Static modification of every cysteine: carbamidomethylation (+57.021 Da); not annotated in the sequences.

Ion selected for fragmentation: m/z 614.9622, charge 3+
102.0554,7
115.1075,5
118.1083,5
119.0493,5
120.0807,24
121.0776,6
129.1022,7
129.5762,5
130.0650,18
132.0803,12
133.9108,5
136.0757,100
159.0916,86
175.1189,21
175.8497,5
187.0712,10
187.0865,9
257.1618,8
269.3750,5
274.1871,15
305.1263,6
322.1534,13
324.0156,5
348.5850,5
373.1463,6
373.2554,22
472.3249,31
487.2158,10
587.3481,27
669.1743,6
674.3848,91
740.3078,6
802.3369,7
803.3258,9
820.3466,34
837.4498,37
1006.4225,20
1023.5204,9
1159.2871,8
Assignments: 175.1189 (y1), 274.1871 (y2), 373.2554 (y3), 472.3249 (y4), 587.3481 (y5), 674.3848 (y6), 837.4498 (y7), 1023.5204 (y8), 187.0865 (b3(2+)), 487.2158 (b4), 820.3466 (b7), 1006.4225 (b8), 257.1618 (y2-NH3), 802.3369 (b7-H2O), 803.3258 (b7-NH3), 187.0712 (internal GE), 102.0554 (immonium E), 120.0807 (immonium F), 136.0757 (immonium Y), 159.0916 (immonium W)
Assignment: KDENFGEWYSDVVVR, probability 99%
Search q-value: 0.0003
From protein: proline--tRNA ligase (LOC112279202, A0A2K1L033)
Protein positions: 81-95
Observed mass: 1841.865 Da
Stretches of unproven order: K1-E3, F5-E7

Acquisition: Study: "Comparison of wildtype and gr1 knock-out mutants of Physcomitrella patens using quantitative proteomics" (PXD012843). The analysed material came from Physcomitrium patens. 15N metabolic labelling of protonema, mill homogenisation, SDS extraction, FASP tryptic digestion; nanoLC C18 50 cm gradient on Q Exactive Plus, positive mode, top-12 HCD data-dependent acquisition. Conditions of this sample: material: protonema; treatment: high light; time: 1 h; mixed genotypes: wild type background (plastid roGFP2 sensor line) and gr1 knockout. The sample was digested using trypsin. Tandem mass spectra were obtained by HCD.